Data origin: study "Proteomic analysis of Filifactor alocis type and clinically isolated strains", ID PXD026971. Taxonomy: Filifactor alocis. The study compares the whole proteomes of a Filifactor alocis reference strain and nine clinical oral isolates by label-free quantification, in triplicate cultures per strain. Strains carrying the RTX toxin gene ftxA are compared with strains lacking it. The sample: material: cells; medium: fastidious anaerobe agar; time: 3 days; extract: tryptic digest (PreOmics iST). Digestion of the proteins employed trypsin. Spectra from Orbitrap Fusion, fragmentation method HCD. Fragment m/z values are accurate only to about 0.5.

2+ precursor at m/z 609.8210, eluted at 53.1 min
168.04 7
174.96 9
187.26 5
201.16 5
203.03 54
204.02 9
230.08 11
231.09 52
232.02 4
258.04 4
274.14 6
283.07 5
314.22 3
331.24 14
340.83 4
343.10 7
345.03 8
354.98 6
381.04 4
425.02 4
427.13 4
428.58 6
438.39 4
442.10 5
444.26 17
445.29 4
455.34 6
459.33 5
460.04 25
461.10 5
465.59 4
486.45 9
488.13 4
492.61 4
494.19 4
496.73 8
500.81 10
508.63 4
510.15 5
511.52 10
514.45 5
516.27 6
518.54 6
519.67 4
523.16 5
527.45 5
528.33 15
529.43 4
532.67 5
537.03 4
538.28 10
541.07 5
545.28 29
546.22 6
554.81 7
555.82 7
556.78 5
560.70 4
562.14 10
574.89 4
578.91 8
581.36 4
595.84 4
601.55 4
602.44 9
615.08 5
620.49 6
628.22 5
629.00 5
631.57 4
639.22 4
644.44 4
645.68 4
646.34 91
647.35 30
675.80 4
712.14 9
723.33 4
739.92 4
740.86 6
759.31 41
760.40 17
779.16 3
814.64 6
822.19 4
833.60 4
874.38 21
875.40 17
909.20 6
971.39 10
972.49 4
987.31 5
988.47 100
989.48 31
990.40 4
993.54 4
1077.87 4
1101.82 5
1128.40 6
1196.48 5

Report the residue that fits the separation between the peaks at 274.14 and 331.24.
Gap of 57.10 observed, consistent with residue mass 57.02 for glycine (G).

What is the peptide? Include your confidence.
TENDITTLGVR [99%]

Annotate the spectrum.
174.96 → y1
274.14 → y2
331.24 → y3
444.26 → y4
545.28 → y5
646.34 → y6
759.31 → y7
874.38 → y8
988.47 → y9
231.09 → b2
345.03 → b3
460.04 → b4
528.33 → y5-NH3
971.39 → y9-NH3
442.10 → b4-H2O
203.03 → a2
445.29 → y4 13C
461.10 → b4 13C
529.43 → y5-NH3 13C
546.22 → y5 13C
647.35 → y6 13C
760.40 → y7 13C
972.49 → y9-NH3 13C
989.48 → y9 13C

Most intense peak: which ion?
Ion: y9. m/z: 988.47. Corresponds to the last 9 residues (NDITTLGVR), charge 1+.

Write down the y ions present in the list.
y1, y2, y3, y4, y5, y6, y7, y8 and y9.